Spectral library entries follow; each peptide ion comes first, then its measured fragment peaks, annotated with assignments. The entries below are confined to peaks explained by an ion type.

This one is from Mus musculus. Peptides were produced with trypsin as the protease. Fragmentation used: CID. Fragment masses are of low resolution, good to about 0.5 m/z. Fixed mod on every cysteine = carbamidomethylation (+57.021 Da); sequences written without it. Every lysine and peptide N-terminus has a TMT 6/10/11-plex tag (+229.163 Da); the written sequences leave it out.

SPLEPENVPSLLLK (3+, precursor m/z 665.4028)
376.1	515	y1
377.2	80	y1 13C
450.4	503	y6++
489.2	320	y2
490.3	72	y2 13C
498.7	96	b7++
548.4	999	b8++
557.0	56	y8++
602.5	179	y3
640.7	84	b10++
656.5	337	b4
687.7	191	b11-H2O++
696.7	69	b11++
753.6	682	b12++
810.1	700	b13++
899.3	309	y6
Confidence in the match: 99%

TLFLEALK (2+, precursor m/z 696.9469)
331.3	134	b1
376.5	494	y1
444.2	233	b2
489.2	137	y2
560.3	353	y3
591.4	384	b3
672.4	169	y4-NH3
688.0	999	prec-H2O++
689.3	582	y4
704.3	149	b4
802.5	296	y5
815.3	581	b5-H2O
833.4	363	b5
904.4	164	b6
949.4	374	y6
1017.6	176	b7
1062.6	263	y7
Confidence in the match: 99%

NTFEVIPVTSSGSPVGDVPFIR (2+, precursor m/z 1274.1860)
445.3	35	b2
532.2	88	y4
533.4	42	y4 13C
592.3	63	b3
631.4	503	y5
632.4	187	y5 13C
704.3	33	b4-NH3
721.4	339	b4
722.4	158	b4 13C
820.4	677	b5
821.5	338	b5 13C
905.4	52	a6
916.5	47	b6-NH3
933.5	999	b6
934.5	597	b6 13C
999.5	68	y9
1129.6	82	b8
1265.8	181	prec-NH3++
1418.7	80	y14
1548.7	34	b13
1597.8	29	y16-NH3
1614.8	708	y16
1727.8	142	y17
1827.0	86	y18
1899.8	30	b17-NH3
1916.8	207	b17
Confidence in the match: 99%

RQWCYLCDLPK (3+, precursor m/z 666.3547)
376.2	96	y1
473.1	378	y2
474.0	39	y2 13C
568.6	48	b6++
586.2	206	y3
587.2	28	y3 13C
648.7	146	b7++
701.2	47	y4
706.2	999	b8++
762.8	330	b9++
Confidence in the match: 99%